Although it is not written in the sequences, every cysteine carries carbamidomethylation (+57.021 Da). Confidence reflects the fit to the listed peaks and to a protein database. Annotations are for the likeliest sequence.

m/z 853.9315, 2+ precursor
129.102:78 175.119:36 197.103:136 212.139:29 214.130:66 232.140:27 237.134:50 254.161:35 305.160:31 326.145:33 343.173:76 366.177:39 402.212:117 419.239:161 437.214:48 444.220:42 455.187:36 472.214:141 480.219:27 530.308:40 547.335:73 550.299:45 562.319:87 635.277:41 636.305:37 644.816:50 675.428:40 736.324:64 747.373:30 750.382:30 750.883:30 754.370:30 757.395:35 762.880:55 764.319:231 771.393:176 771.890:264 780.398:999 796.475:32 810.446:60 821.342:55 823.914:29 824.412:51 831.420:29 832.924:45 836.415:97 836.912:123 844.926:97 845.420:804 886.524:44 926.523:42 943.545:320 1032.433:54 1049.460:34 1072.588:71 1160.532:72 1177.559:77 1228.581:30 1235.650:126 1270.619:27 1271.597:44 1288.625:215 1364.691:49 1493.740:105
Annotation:
m/z 419.239: y3 +PRF
m/z 547.335: y4 +K
m/z 675.428: y5 +K
m/z 886.524: y7 +PN
m/z 943.545: y8 +G
m/z 1072.588: y9 +E
m/z 1235.650: y10 +Y
m/z 1364.691: y11 +E
m/z 1493.740: y12 +E
m/z 747.373: y12++
m/z 214.130: b2 +GR
m/z 343.173: b3 +E
m/z 472.214: b4 +E
m/z 635.277: b5 +Y
m/z 764.319: b6 +E
m/z 821.342: b7 +G
m/z 1032.433: b9 +PN
m/z 1160.532: b10 +K
m/z 1288.625: b11 +K
m/z 644.816: b11++
m/z 771.393: b13++ +PR
m/z 305.160: y2-NH3
m/z 402.212: y3-NH3
m/z 530.308: y4-NH3
m/z 926.523: y8-NH3
m/z 197.103: b2-NH3
m/z 326.145: b3-NH3
m/z 455.187: b4-NH3
m/z 1270.619: b11-H2O
m/z 1271.597: b11-NH3
m/z 636.305: b11-NH3++
m/z 762.880: b13-NH3++
m/z 444.220: a4
m/z 736.324: a6
m/z 844.926: precursor-H2O++
m/z 845.420: precursor-NH3++
m/z 254.161: int(PR)
m/z 771.890: b13++ M+1
Assignment: GREEYEGPNKKPRF
Conf.: 0.99
PTMs: none
Theoretical neutral mass: 1705.8536 Da
Precursor error: -3.0 ppm
Explained intensity: 65%
Source protein: Splicing factor, proline- and glutamine-rich (SFPQ, P23246)
Protein's organism: Homo sapiens

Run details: The specimen is from Homo sapiens. Sample details: clinical group: histologically normal; time: adult; material: natural killer cells; extract: basic reversed-phase peptide fractionation; method: basic reversed-phase fractionation, LTQ Orbitrap Elite; fraction: 15. Fragmentation type: HCD.